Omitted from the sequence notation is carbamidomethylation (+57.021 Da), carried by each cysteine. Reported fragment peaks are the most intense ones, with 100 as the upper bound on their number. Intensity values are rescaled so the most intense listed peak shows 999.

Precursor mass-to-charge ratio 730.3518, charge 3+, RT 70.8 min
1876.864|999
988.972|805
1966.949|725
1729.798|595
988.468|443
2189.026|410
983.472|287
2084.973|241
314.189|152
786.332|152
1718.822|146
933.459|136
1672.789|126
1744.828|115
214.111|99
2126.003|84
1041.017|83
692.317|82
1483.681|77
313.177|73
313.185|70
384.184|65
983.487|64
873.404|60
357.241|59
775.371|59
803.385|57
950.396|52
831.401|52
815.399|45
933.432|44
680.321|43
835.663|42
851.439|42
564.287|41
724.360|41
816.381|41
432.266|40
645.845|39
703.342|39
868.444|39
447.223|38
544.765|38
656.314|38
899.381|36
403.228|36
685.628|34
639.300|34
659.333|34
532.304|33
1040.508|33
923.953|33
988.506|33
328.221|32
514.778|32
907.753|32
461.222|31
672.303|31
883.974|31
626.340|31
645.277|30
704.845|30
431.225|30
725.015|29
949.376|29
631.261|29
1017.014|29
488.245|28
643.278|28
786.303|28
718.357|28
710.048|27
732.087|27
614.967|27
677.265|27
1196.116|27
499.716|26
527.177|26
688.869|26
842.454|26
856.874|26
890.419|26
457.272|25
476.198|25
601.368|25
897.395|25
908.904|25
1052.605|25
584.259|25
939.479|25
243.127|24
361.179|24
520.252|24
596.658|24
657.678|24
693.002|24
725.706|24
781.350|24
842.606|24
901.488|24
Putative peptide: NVVFGIRPEDIYDSAEHLD, probability 99%
Modifications: none
Theoretical neutral mass: 2188.0437 Da
Mass error: -4.6 ppm
Intensity explained: 46%
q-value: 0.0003
Annotation:
1876.86 y16
988.97 y17 2+ iso1
1729.80 y15
988.47 y17 2+
2189.03 parent
786.33 y7
1672.79 y14
313.19 b3
384.18 y3
803.39 b14 2+
564.29 b10 2+
724.36 parent-H2O 3+
403.23 VVFG internal
949.38 y8
856.87 y15-NH3 2+
584.26 y5

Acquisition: Enzyme used for proteolysis: trypsin.